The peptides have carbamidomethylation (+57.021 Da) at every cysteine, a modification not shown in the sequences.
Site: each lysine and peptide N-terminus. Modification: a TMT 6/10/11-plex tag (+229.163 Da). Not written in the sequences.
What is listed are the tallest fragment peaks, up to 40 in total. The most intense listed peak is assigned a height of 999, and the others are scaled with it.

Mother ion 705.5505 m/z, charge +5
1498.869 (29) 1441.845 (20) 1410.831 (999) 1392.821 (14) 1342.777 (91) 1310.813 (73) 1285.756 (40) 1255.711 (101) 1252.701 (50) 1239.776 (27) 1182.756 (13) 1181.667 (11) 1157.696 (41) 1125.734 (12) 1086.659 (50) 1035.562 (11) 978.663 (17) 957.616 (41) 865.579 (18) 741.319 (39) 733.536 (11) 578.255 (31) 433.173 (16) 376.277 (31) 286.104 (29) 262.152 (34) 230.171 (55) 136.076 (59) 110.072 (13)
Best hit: KAALDEAQGVGLDSTGYYDQEIYGGSDSR (0.90)
Modified residues: only the fixed ones; Precursor mass error: +0.1 ppm; Matched intensity: 27%; Bonds covered: 10 of 28; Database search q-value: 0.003; From protein: Splicing factor 3B subunit 1 (SF3B1, O75533); Observed mass: 3522.716 Da; Stretches of unproven order: K1-D5, L12-I22, G24-D27, S28-R29
Peak labels: 1342.777: b9, 136.076: imm(Y), 230.171: intact tag, 1086.659: b6, 1157.696: b7, 957.616: b5, 1285.756: b8, 741.319: y7, 262.152: y2, 578.255: y6, 1498.869: b11, 1441.845: b10

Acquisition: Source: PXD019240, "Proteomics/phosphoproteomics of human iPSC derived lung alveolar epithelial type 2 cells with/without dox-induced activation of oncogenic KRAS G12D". Sample origin: Homo sapiens. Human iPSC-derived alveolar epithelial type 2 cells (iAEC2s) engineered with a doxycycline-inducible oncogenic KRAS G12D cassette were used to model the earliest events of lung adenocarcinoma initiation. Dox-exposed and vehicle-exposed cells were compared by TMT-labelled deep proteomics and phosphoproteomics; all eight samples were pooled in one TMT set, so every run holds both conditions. Experimental condition: strain: iPSC line with NKX2-1 GFP and SFTPC tdTomato reporters; material: iPSC-derived alveolar epithelial type 2 cells; genotype: doxycycline-inducible KRAS G12D in AAVS1; extract: whole proteome; tmt mix: doxycycline vs vehicle. Digestion of the proteins employed trypsin. Acquisition was done on Q Exactive HF-X. Where isotope peaks gave a fragment's charge, it was converted to its singly charged m/z.